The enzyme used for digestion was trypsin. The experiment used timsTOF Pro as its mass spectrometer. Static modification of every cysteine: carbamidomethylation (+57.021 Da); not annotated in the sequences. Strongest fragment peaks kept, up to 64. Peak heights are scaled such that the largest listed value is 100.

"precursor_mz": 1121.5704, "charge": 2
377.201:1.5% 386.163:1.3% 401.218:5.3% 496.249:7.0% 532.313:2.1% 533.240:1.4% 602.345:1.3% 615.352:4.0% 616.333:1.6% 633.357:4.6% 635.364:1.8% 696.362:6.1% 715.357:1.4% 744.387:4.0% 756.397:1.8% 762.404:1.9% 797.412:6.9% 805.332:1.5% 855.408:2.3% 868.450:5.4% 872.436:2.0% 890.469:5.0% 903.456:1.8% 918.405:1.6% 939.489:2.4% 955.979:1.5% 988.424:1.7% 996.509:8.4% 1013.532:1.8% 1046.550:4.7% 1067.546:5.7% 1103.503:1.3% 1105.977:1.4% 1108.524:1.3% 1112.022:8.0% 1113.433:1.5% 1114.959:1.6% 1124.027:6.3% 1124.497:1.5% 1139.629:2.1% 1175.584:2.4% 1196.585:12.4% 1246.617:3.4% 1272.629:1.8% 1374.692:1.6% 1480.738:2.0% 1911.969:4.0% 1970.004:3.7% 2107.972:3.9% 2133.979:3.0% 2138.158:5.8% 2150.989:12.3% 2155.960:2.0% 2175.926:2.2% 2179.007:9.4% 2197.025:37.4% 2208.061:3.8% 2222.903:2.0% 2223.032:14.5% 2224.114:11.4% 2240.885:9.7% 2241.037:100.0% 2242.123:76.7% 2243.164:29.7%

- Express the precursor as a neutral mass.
  With 1.00728 as the proton mass, (m/z − 1.00728) × 2 = 2241.126 Da.

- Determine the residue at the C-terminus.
  Arginine, symbol R.

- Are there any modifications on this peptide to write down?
  No modification to report.

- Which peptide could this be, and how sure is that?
  AFLSLTEQGVEAGAATSLSFSR
ID confidence: very strong

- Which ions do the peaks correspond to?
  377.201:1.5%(?) 386.163:1.3%(?) 401.218:5.3%(b4-H2O) 496.249:7.0%(y4) 532.313:2.1%(b5) 533.240:1.4%(?) 602.345:1.3%(?) 615.352:4.0%(b6-H2O) 616.333:1.6%(?) 633.357:4.6%(b6) 635.364:1.8%(?) 696.362:6.1%(y6) 715.357:1.4%(?) 744.387:4.0%(b7-H2O) 756.397:1.8%(?) 762.404:1.9%(b7) 797.412:6.9%(y7) 805.332:1.5%(?) 855.408:2.3%(?) 868.450:5.4%(y8) 872.436:2.0%(b8-H2O) 890.469:5.0%(b8) 903.456:1.8%(y18-H2O 2+) 918.405:1.6%(?) 939.489:2.4%(y9) 955.979:1.5%(y19 2+) 988.424:1.7%(?) 996.509:8.4%(y10) 1013.532:1.8%(?) 1046.550:4.7%(b10) 1067.546:5.7%(y11) 1103.503:1.3%(?) 1105.977:1.4%(?) 1108.524:1.3%(?) 1112.022:8.0%(?) 1113.433:1.5%(?) 1114.959:1.6%(?) 1124.027:6.3%(?) 1124.497:1.5%(?) 1139.629:2.1%(?) 1175.584:2.4%(b11) 1196.585:12.4%(y12) 1246.617:3.4%(b12) 1272.629:1.8%(?) 1374.692:1.6%(b14) 1480.738:2.0%(y15) 1911.969:4.0%(?) 1970.004:3.7%(?) 2107.972:3.9%(?) 2133.979:3.0%(?) 2138.158:5.8%(?) 2150.989:12.3%(?) 2155.960:2.0%(?) 2175.926:2.2%(?) 2179.007:9.4%(?) 2197.025:37.4%(?) 2208.061:3.8%(?) 2222.903:2.0%(?) 2223.032:14.5%(?) 2224.114:11.4%(?) 2240.885:9.7%(?) 2241.037:100.0%(?) 2242.123:76.7%(parent) 2243.164:29.7%(?)

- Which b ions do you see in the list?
  b5, b6, b7, b8, b10, b11, b12 and b14.